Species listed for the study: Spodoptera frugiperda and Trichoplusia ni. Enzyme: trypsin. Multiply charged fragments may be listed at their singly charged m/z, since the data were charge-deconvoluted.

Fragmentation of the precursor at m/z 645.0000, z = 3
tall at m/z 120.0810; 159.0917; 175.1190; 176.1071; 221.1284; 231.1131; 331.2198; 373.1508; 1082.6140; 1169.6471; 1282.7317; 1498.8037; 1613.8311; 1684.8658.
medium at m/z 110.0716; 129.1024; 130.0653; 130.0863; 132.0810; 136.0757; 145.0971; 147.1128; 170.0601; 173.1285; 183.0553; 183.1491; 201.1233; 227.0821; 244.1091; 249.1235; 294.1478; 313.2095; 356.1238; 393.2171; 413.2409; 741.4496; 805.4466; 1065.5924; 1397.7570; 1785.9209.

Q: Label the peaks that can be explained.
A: y1 +R 175.12, y2 +R 331.22, y9 1082.61, y10 +S 1169.65, y11 +L 1282.73, y12 +D 1397.76, y13 +T 1498.80, y14 +D 1613.83, y15 +A 1684.87, y16 +T 1785.92, b2 +FT 249.12, y2-H2O 313.21, y9-NH3 1065.59, b2-H2O 231.11, a2 221.13, LS-CO internal 173.13, LS internal 201.12, immonium F 120.08

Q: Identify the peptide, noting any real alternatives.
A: FTADTDLSPLMVVPDRR 99%

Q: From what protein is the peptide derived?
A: SFRICE_012550 (SFRICE_012550, A0A2H1W464, Spodoptera frugiperda), residues 674 to 690; it is shared, with other genes numbering 1.

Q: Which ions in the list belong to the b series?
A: b2.